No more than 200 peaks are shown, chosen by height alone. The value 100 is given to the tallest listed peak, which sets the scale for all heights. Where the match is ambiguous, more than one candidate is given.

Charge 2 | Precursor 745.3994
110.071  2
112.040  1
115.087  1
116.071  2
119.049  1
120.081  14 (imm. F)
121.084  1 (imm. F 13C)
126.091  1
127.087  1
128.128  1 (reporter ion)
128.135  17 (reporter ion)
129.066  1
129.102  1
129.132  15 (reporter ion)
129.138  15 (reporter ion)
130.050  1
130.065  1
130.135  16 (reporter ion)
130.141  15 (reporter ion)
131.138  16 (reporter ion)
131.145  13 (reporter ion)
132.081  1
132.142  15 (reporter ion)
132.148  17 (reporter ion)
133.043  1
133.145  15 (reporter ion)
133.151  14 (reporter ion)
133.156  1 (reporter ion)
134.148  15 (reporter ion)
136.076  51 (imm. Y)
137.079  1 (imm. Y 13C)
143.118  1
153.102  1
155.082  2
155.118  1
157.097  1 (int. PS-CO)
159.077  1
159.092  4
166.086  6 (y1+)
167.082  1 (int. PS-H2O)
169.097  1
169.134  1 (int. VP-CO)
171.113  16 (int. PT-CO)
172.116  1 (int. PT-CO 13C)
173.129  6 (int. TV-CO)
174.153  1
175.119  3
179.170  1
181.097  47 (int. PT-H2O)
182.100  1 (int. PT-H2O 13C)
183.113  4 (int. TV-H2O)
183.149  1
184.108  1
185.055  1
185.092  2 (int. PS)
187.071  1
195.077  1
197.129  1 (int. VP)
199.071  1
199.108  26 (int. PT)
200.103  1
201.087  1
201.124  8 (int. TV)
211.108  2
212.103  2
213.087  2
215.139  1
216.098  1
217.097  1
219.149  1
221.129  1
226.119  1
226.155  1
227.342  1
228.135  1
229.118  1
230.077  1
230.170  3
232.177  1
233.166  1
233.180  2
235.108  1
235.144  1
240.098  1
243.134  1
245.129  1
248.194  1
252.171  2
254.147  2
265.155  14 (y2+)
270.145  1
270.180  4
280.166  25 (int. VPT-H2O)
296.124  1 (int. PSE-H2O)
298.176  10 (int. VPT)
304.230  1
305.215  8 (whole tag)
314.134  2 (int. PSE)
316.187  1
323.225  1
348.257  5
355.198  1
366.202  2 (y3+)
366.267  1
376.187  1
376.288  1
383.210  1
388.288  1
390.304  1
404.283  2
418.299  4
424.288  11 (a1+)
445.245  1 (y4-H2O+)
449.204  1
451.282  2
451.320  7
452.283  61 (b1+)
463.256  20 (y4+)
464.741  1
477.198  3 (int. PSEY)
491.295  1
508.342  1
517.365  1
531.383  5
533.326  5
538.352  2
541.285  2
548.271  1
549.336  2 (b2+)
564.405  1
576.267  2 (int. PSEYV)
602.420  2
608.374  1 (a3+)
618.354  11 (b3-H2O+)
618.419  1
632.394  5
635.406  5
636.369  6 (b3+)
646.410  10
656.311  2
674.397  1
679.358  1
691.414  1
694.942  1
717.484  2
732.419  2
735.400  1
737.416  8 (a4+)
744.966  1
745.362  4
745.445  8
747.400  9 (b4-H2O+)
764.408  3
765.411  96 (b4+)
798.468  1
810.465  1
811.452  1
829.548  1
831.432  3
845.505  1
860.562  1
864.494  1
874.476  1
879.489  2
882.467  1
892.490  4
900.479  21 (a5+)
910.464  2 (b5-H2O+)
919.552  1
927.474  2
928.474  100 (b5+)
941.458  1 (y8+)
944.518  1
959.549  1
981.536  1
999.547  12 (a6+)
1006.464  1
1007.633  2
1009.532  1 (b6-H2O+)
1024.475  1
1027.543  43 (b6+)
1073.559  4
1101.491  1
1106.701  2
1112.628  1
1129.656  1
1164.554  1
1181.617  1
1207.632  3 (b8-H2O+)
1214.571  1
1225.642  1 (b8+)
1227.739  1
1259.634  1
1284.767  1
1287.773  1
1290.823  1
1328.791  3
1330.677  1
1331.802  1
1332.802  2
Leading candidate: [TMTpro]-FPSEYVPTVF (0.99)
Chemical formula: C67[13C]7H105N11[15N]2O19
Calculated monoisotopic mass: 1488.7825 Da
Error: +1.2 ppm
Share of listed intensity explained: 80%
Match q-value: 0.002
Protein's organism: Rattus norvegicus
Neutral mass: 1488.784 Da
Peptide ends: one end was not made by the enzyme

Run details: Derived from Rattus norvegicus. Sample conditions: material: hippocampus; time: aged (70 weeks old at start); tmt mix: ethanol gavage and water gavage rats; fraction: 7. Protein digestion was performed with trypsin. The measurements were made on Q Exactive HF.